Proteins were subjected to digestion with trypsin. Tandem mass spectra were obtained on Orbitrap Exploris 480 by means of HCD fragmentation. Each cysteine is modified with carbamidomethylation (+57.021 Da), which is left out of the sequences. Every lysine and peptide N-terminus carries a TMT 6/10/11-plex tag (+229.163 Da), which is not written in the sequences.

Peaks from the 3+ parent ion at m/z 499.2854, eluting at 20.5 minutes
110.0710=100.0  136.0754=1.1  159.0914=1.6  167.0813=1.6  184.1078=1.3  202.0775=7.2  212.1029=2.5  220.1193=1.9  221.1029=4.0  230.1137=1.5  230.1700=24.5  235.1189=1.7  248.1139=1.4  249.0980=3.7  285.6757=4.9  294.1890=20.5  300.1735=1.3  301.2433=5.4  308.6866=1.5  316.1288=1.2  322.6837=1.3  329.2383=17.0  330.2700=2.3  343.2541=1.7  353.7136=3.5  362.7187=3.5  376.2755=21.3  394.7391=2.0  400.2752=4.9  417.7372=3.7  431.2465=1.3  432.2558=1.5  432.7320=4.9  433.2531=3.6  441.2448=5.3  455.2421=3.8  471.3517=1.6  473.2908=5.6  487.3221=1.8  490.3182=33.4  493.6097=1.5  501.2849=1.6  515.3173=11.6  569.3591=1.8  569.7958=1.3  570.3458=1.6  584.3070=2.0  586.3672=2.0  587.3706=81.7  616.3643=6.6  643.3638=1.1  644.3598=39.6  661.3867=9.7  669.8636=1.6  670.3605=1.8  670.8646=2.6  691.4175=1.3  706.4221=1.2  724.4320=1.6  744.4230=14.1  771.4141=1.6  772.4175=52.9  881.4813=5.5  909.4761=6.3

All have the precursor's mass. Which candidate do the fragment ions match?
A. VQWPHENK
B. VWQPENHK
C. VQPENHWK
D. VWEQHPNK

D

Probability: 99%
Peak annotations: 110.0710 (imm. H), 159.0914 (imm. W), 184.1078 (internal PN-CO), 212.1029 (internal PN), 230.1700 (tag ion), 235.1189 (internal HP), 285.6757 (y3-NH3++), 294.1890 (y3++), 301.2433 (a1), 316.1288 (internal WE), 329.2383 (b1), 362.7187 (y4++), 376.2755 (y1), 455.2421 (b5++), 473.2908 (y2-NH3), 487.3221 (a2), 490.3182 (y2), 493.6097 (parent-NH3+++), 515.3173 (b2), 569.3591 (y3-H2O), 570.3458 (y3-NH3), 584.3070 (y7++), 587.3706 (y3), 616.3643 (a3), 644.3598 (b3), 706.4221 (y4-H2O), 724.4320 (y4), 744.4230 (a4), 772.4175 (b4), 881.4813 (a5), 909.4761 (b5)